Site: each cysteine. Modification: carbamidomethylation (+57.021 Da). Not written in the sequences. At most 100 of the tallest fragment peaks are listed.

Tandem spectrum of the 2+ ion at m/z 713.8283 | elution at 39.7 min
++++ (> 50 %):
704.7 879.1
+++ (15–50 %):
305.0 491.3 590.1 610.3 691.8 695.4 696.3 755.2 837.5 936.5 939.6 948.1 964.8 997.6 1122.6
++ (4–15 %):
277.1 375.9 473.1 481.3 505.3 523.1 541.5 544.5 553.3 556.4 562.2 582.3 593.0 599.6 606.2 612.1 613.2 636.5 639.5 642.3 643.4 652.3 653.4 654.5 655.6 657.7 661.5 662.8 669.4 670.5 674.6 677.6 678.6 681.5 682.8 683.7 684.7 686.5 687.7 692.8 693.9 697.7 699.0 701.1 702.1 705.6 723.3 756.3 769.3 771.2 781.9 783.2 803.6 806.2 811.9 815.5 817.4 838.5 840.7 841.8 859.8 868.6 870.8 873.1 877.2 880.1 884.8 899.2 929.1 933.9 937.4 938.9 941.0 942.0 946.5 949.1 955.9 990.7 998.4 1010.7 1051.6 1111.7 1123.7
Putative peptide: [Delta:H(2)C(2)]-YDADVNLEYNGK
Confidence in the match: good
PTMs: an acetaldehyde adduct on the N-terminus | Calculated monoisotopic mass: 1425.6412 Da | Error: +0.6 ppm | Bond coverage: 6 of 11 | Protein: Phosphocarrier protein HPr (ptsH, P08877) | Order not fixed by the main ion series: Y1-D2, N6-L7, Y9-K12
Labelled peaks:
y4 481.3
y5 610.3
y7 837.5
y8 936.5
y9 1051.6
y10 1122.6
b2 305.0
b4 491.3
b5 590.1
b7 817.4
b8 946.5
a2 277.1
a5 562.2
precursor-H2O++ 704.7
y7 isotope 838.5
y8 isotope 937.4
y10 isotope 1123.7

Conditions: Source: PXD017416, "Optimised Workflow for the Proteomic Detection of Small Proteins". The origin of the sample is Bacillus subtilis subsp. subtilis str. 168. Cells sonicated; optional small-protein enrichment on 8.5 nm pore styrene-divinylbenzene resin; TCEP/iodoacetamide; digestion with trypsin, Lys-C or Arg-C (RapiGest in main experiment); C18 tips; nanoLC C18 20 cm; top20 CID on Orbitrap Elite or top10 HCD on Q Exactive. Conditions of this sample: strain: 168 trp+; material: cells (intracellular proteins); extract: Lys-C digest; method: LTQ Orbitrap Elite, CID. Proteins were digested with trypsin. Spectra were acquired by CID fragmentation. MS2 resolution: low (0.5 m/z tolerance).